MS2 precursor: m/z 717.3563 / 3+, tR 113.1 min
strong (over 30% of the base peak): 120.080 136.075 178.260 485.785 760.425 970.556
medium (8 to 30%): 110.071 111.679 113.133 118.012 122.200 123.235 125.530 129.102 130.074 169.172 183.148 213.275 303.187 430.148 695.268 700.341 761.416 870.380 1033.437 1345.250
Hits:
#1 MFTDLFDYFPITALVDNK 0.60
Measured neutral mass: 2149.047 Da
Identified fragments:
120.08,imm. F
129.10,y1-H2O
136.08,imm. Y
485.79,y9++
760.43,y7
870.38,b7
970.56,y9
1033.44,b8

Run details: Enzyme: trypsin. The peptide ions were fragmented by HCD.